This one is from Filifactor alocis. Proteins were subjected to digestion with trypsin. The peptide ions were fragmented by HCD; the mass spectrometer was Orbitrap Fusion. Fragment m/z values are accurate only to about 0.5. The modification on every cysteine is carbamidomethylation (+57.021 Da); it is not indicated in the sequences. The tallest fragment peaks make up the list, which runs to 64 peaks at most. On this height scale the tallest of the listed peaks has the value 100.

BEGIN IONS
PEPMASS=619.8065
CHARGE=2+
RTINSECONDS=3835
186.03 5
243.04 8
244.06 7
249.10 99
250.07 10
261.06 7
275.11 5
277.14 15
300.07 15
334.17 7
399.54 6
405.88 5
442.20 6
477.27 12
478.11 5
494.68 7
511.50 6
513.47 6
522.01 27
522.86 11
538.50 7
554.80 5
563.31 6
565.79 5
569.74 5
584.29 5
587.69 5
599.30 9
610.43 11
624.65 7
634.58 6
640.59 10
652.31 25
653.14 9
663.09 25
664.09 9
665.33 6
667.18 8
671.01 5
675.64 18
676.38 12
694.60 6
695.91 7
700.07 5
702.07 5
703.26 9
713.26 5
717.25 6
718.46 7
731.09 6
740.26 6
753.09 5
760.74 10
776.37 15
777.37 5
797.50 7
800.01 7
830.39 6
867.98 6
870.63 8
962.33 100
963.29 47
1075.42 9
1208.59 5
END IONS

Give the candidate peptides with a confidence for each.
YIGELWSENK (prob. 0.99)

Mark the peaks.
y2 = 261.06 | y4 = 477.27 | y5 = 663.09 | y6 = 776.37 | y8 = 962.33 | b2 = 277.14 | b3 = 334.17 | y2-H2O = 243.04 | a2 = 249.10 | y9 or b9-NH3 = 1075.42 | y4 iso1 = 478.11 | y5 iso1 = 664.09 | y6 iso1 = 777.37 | y8 iso1 = 963.29

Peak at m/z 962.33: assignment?
The ion y8 accounts for m/z 962.33: the last 8 residues (GELWSENK), charge 1+.

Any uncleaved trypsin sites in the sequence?
Zero.

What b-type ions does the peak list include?
b2 and b3.

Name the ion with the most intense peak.
The ion y8 accounts for m/z 962.33: the last 8 residues (GELWSENK), charge 1+.